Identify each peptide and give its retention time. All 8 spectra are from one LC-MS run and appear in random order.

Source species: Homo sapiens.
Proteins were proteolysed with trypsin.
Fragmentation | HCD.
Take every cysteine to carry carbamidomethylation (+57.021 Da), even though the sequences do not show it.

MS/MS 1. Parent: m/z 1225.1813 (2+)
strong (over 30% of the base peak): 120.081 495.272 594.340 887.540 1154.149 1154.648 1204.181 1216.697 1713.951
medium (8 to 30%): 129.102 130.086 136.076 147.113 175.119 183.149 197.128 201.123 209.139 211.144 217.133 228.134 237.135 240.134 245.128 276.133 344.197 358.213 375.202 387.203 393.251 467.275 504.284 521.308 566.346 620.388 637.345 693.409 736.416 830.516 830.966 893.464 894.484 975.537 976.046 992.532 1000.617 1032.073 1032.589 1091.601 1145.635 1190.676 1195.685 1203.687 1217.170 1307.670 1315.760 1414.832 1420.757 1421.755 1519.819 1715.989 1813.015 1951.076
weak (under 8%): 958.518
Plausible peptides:
1. (carb)-VPFIHVGNQVVSELGPIVQFVK | 99%
Ions assigned: 147.113 -> y1 | 393.251 -> y3 | 521.308 -> y4 | 830.516 -> y7 | 887.540 -> y8 | 1000.617 -> y9 | 1216.697 -> y11 | 1315.760 -> y12 | 1414.832 -> y13 | 1713.951 -> y16 | 1813.015 -> y17 | 975.537 -> y18^2 | 1032.073 -> y19^2 | 1154.149 -> y21^2 | 240.134 -> b2 | 387.203 -> b3 | 637.345 -> b5 | 736.416 -> b6 | 129.102 -> y1-18 | 130.086 -> y1-17 | 504.284 -> y4-17 | 1145.635 -> y21-17^2 | 358.213 -> internal PFI | 375.202 -> internal VQF | 495.272 -> internal PFIH | 594.340 -> internal PFIHV | 120.081 -> immonium F | 976.046 -> y18^2 iso1 | 1154.648 -> y21^2 iso1
Retention time: 207.4 min

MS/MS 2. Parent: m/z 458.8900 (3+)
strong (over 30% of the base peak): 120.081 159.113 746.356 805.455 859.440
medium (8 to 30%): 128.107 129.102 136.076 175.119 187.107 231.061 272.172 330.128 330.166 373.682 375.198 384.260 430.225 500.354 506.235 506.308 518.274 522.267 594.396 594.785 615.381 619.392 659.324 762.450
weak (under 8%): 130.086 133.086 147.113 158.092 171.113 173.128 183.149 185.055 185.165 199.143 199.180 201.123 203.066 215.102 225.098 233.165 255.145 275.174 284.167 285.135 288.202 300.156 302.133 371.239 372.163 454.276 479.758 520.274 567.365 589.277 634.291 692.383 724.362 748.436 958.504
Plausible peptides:
1. SVDDVLSHFAQ(deam)R | 99%
Ions assigned: 175.119 -> y1 | 375.198 -> y3 | 522.267 -> y4 | 659.324 -> y5 | 330.166 -> y5^2 | 746.356 -> y6 | 373.682 -> y6^2 | 859.440 -> y7 | 430.225 -> y7^2 | 958.504 -> y8 | 479.758 -> y8^2 | 594.785 -> y10^2 | 187.107 -> b2 | 302.133 -> b3 | 158.092 -> y1-17 | 159.113 -> a2 | 173.128 -> internal LS-28 | 201.123 -> internal LS | 203.066 -> internal DD-28 | 215.102 -> internal VD | 225.098 -> internal SH | 231.061 -> internal DD | 285.135 -> internal HF | 330.128 -> internal VDD | 372.163 -> internal SHF | 120.081 -> immonium F
Retention time: 120.6 min

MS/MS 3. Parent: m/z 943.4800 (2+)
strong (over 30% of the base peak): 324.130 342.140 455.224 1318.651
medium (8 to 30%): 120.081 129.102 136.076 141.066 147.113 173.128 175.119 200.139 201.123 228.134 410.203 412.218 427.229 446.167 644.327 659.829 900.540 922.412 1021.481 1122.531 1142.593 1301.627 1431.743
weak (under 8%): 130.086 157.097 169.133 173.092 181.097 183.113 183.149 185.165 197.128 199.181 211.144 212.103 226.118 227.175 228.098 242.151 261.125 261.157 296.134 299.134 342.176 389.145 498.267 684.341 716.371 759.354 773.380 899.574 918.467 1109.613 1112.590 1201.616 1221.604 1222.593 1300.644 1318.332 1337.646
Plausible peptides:
1. (carb)-PSNILPVTVYDQHGFR | 99%
Ions assigned: 175.119 -> y1 | 644.327 -> y5 | 759.354 -> y6 | 922.412 -> y7 | 1021.481 -> y8 | 1122.531 -> y9 | 1221.604 -> y10 | 1318.651 -> y11 | 659.829 -> y11^2 | 1431.743 -> y12 | 716.371 -> y12^2 | 141.066 -> b1 | 228.098 -> b2 | 342.140 -> b3 | 455.224 -> b4 | 1300.644 -> y11-18 | 1301.627 -> y11-17 | 324.130 -> b3-18 | 427.229 -> a4 | 169.133 -> internal PV-28 | 173.128 -> internal VT-28 | 183.113 -> internal VT-18 | 183.149 -> internal LP-28 | 197.128 -> internal PV | 199.181 -> internal IL-28 | 200.139 -> internal NI-28 | 201.123 -> internal VT | 211.144 -> internal LP | 227.175 -> internal IL | 228.134 -> internal NI | 120.081 -> immonium F | 136.076 -> immonium Y
Retention time: 155.6 min

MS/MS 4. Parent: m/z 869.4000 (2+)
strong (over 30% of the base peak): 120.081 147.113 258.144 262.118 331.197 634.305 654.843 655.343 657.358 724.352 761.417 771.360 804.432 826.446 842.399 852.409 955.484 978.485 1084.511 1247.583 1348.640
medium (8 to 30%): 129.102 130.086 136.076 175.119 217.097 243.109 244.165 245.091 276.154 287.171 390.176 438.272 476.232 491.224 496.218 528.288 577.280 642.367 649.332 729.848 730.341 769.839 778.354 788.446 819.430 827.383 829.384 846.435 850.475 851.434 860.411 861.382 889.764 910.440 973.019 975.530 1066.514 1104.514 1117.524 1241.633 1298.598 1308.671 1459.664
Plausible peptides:
1. FNQTYQ(deam)LAHGTAEEK | 99%
Ions assigned: 147.113 -> y1 | 276.154 -> y2 | 476.232 -> y4 | 577.280 -> y5 | 634.305 -> y6 | 771.360 -> y7 | 842.399 -> y8 | 955.484 -> y9 | 1084.511 -> y10 | 1247.583 -> y11 | 1348.640 -> y12 | 262.118 -> b2 | 390.176 -> b3 | 491.224 -> b4 | 1104.514 -> b9 | 129.102 -> y1-18 | 130.086 -> y1-17 | 258.144 -> y2-18 | 1066.514 -> y10-18 | 1459.664 -> y13-17 | 729.848 -> y13-18^2 | 730.341 -> y13-17^2 | 245.091 -> b2-17 | 860.411 -> precursor-18^2 | 243.109 -> internal NQ | 120.081 -> immonium F | 136.076 -> immonium Y
Retention time: 54.9 min

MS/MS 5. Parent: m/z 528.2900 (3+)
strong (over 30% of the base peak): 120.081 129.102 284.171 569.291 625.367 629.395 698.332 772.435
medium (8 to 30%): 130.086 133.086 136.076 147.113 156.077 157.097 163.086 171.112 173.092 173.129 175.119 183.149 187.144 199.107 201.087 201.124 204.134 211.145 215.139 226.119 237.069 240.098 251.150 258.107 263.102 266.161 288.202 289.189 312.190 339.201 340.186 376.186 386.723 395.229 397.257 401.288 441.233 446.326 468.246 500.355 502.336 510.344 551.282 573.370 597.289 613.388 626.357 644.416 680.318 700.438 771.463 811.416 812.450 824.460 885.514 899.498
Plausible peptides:
1. TPLEQEIFN(deam)LLHK | 90%
Ions assigned: 147.113 -> y1 | 284.171 -> y2 | 397.257 -> y3 | 510.344 -> y4 | 625.367 -> y5 | 772.435 -> y6 | 386.723 -> y6^2 | 885.514 -> y7 | 199.107 -> b2 | 312.190 -> b3 | 441.233 -> b4 | 569.291 -> b5 | 698.332 -> b6 | 811.416 -> b7 | 129.102 -> y1-18 | 130.086 -> y1-17 | 266.161 -> y2-18 | 551.282 -> b5-18 | 680.318 -> b6-18 | 171.112 -> a2 | 183.149 -> internal PL-28 | 211.145 -> internal PL | 240.098 -> internal EQ-18 | 251.150 -> internal LH | 258.107 -> internal EQ | 263.102 -> internal FN(deam) | 340.186 -> internal PLE | 376.186 -> internal IFN(deam) | 468.246 -> internal PLEQ | 597.289 -> internal PLEQE | 120.081 -> immonium F
Retention time: 188.6 min

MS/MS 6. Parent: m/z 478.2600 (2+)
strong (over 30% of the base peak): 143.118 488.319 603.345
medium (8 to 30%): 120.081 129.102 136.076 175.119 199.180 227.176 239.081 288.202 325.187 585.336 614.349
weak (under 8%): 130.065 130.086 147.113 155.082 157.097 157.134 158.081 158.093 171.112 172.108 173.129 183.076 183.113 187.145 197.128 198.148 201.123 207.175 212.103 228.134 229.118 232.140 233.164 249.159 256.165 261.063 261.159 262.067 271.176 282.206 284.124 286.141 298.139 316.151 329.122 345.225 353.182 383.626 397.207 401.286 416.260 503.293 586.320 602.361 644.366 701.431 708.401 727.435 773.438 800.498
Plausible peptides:
1. (pyro)-QAGIDSLLR | 99%
Ions assigned: 175.119 -> y1 | 288.202 -> y2 | 401.286 -> y3 | 488.319 -> y4 | 603.345 -> y5 | 183.076 -> b2 | 353.182 -> b4 | 158.093 -> y1-17 | 271.176 -> y2-17 | 585.336 -> y5-18 | 586.320 -> y5-17 | 155.082 -> a2 | 212.103 -> a3 | 325.187 -> a4 | 143.118 -> internal GI-28 | 171.112 -> internal GI | 173.129 -> internal SL-28 | 183.113 -> internal SL-18 | 199.180 -> internal LL-28 | 201.123 -> internal SL | 227.176 -> internal LL | 229.118 -> internal ID | 286.141 -> internal GID | 298.139 -> internal IDS-18 | 316.151 -> internal IDS
Retention time: 138.4 min

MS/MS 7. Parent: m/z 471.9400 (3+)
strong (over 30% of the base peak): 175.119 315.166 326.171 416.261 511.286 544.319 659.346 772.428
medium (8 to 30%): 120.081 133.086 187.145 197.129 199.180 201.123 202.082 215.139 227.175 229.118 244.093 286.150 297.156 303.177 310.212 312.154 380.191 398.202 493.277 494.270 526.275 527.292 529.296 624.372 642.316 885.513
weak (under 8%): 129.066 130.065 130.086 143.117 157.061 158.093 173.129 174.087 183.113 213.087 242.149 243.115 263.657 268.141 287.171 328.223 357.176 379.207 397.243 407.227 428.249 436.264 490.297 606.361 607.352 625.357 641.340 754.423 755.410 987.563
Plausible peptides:
1. NSLLTILDQLQR | 99%
Ions assigned: 175.119 -> y1 | 303.177 -> y2 | 416.261 -> y3 | 544.319 -> y4 | 659.346 -> y5 | 772.428 -> y6 | 885.513 -> y7 | 202.082 -> b2 | 315.166 -> b3 | 428.249 -> b4 | 529.296 -> b5 | 158.093 -> y1-17 | 286.150 -> y2-17 | 527.292 -> y4-17 | 641.340 -> y5-18 | 642.316 -> y5-17 | 754.423 -> y6-18 | 755.410 -> y6-17 | 297.156 -> b3-18 | 511.286 -> b5-18 | 624.372 -> b6-18 | 625.357 -> b6-17 | 174.087 -> a2 | 287.171 -> a3 | 173.129 -> internal SL-28 | 183.113 -> internal SL-18 | 187.145 -> internal LT-28 | 197.129 -> internal LT-18 | 199.180 -> internal LL-28 | 201.123 -> internal SL | 215.139 -> internal LT | 227.175 -> internal LL | 229.118 -> internal LD | 242.149 -> internal QL | 244.093 -> internal DQ | 310.212 -> internal LLT-18 | 328.223 -> internal LLT | 357.176 -> internal LDQ
Retention time: 188.9 min

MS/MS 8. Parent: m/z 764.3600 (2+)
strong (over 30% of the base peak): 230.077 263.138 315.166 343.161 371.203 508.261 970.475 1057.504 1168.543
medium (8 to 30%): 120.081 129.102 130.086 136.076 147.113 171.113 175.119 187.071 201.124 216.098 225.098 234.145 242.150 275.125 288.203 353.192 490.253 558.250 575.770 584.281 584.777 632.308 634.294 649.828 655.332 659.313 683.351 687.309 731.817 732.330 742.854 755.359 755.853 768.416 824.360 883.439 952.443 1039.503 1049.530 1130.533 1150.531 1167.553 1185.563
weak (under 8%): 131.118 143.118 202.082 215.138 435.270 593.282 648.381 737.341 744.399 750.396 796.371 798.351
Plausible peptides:
1. (carb)-GELQSSDLFHHSK | 99%
Ions assigned: 147.113 -> y1 | 234.145 -> y2 | 371.203 -> y3 | 508.261 -> y4 | 655.332 -> y5 | 768.416 -> y6 | 883.439 -> y7 | 970.475 -> y8 | 1057.504 -> y9 | 1185.563 -> y10 | 593.282 -> y10^2 | 649.828 -> y11^2 | 230.077 -> b2 | 343.161 -> b3 | 558.250 -> b5 | 129.102 -> y1-18 | 130.086 -> y1-17 | 353.192 -> y3-18 | 490.253 -> y4-18 | 750.396 -> y6-18 | 1039.503 -> y9-18 | 1167.553 -> y10-18 | 1168.543 -> y10-17 | 584.281 -> y10-18^2 | 584.777 -> y10-17^2 | 202.082 -> a2 | 315.166 -> a3 | 755.359 -> precursor-18^2 | 755.853 -> precursor-17^2 | 216.098 -> internal QS | 225.098 -> internal HS | 242.150 -> internal LQ | 275.125 -> internal HH | 120.081 -> immonium F
Retention time: 75.4 min